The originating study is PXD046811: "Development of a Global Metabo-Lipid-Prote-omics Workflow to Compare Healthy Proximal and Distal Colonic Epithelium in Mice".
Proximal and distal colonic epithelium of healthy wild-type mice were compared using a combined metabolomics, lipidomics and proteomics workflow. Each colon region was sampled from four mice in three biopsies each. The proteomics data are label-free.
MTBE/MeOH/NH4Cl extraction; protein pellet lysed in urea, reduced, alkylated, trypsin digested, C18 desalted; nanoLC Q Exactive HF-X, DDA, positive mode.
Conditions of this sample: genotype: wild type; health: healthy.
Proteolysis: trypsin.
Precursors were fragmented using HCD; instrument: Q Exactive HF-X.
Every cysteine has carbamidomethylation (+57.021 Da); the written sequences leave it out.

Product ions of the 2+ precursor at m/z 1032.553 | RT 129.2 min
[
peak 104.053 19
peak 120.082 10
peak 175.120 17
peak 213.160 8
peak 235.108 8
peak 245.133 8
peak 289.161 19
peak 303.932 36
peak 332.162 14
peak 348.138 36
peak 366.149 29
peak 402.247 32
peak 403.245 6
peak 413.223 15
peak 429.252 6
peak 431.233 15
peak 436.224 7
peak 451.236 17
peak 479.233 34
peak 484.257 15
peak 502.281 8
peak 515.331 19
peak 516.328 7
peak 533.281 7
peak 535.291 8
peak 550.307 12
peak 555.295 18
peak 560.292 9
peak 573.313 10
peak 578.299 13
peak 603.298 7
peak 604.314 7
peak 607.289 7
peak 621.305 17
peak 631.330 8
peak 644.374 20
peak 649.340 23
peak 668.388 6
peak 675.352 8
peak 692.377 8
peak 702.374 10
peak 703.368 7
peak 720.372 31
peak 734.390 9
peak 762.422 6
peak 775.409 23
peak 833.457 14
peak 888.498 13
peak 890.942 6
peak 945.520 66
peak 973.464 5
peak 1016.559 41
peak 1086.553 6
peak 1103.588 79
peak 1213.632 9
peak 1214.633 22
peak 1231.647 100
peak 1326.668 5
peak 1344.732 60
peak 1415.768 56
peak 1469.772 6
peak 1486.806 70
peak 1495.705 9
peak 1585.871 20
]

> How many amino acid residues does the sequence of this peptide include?
Peptide length = 19 residues.

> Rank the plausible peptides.
FSMLVAAIQSAGLMEILNR (confidence 99%)

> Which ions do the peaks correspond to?
y1 175.120, y2 289.161, y3 402.247, y4 515.331, y5 644.374, y6 775.409, y7 888.498, y8 945.520, y9 1016.559, y10 1103.588, y11 1231.647, y12 1344.732, y13 1415.768, y14 1486.806, y15 1585.871, b2 235.108, b3 366.149, b4 479.233, b5 578.299, b6 649.340, b7 720.372, b8 833.457, y10-NH3 1086.553, y11-H2O 1213.632, y14-NH3 1469.772, b3-H2O 348.138, b5-H2O 560.292, b6-H2O 631.330, a4 451.236, a5 550.307, a7 692.377, LV internal 213.160, ML internal 245.133, SML internal 332.162, SMLV internal 431.233, M immonium 104.053, F immonium 120.082